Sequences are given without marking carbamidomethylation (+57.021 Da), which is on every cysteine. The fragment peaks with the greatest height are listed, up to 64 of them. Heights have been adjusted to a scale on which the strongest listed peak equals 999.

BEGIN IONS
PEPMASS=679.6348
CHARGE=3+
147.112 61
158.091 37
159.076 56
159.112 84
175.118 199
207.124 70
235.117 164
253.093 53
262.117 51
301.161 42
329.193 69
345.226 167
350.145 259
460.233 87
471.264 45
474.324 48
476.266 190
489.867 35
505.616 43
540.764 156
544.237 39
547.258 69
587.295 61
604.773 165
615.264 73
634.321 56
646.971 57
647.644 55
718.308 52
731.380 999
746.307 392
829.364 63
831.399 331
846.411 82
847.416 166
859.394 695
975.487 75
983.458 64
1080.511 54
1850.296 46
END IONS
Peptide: REEEAMLPHDPYGS[+79.9663]LGR
Match confidence: 0.99
PTMs: phosphorylation on S14; Formula: C83H130N25O31PS; Monoisotopic mass: 2035.8823 Da; Matched intensity: 79%; Species: Xenopus tropicalis; Observed mass: 2035.883 Da; Residues the ladder does not order: R1-E4, P8-H9, P11-S14, L15-G16
Fragment assignments: 175.118 [y1], 345.226 [y3], 829.364 [y7], 544.237 [b4], 615.264 [b5], 746.307 [b6], 859.394 [b7], 547.258 [b9++], 604.773 [b10++], 158.091 [y1-NH3], 471.264 [y5-H3PO4], 634.321 [y6-H3PO4], 731.380 [y7-H3PO4], 846.411 [y8-H3PO4], 983.458 [y9-H3PO4], 1080.511 [y10-H3PO4], 540.764 [y10-H3PO4++], 718.308 [a6], 831.399 [a7], 646.971 [precursor-H3PO4+++], 207.124 [int. PH-CO], 235.117 [int. PH], 253.093 [int. HD], 350.145 [int. PHD]

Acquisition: Material from Xenopus tropicalis was analysed. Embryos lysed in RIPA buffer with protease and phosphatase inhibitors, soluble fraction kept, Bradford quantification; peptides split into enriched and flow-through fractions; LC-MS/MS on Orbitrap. The sample: material: whole embryo lysate, soluble fraction; genotype: wild type; treatment: uninjected control; time: stage 10. What were the spectra measured on? LTQ Orbitrap Elite.